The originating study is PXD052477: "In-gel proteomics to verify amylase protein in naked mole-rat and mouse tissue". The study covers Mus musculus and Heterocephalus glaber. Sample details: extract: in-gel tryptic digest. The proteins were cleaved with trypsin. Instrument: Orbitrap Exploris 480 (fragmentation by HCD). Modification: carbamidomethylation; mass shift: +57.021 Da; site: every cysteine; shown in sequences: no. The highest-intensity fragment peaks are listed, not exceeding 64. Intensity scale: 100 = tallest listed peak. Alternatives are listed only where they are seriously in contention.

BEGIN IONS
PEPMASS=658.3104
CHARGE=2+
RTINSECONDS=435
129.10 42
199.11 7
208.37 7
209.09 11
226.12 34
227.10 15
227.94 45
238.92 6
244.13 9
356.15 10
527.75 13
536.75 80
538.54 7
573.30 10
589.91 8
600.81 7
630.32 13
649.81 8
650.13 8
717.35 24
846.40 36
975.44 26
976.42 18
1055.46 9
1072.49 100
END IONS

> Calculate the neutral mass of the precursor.
Taking the proton mass 1.00728 off the m/z and then multiplying by 2 gives 1314.606 Da.

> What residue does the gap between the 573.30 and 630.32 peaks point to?
A gap of 57.02 fits glycine (G), residue mass 57.02.

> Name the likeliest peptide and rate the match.
DKPEESGPGSGQK
Confidence: very high

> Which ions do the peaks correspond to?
{"1072.49": "y11", "536.75": "y11++", "129.10": "y1-H2O", "846.40": "y9", "226.12": "b2-H2O", "975.44": "y10", "717.35": "y8", "227.10": "b2-NH3", "630.32": "y7", "527.75": "y11-H2O++", "573.30": "y6", "356.15": "int. PEE", "1055.46": "y11-NH3", "244.13": "b2"}

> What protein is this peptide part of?
Mitochondrial carrier homolog 2 (Mtch2, G5BPB4, Heterocephalus glaber), residues 99 to 111.

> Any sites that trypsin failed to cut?
No missed sites.

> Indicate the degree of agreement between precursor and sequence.
Referenced to the computed m/z of 658.3099, the error is +0.8 ppm.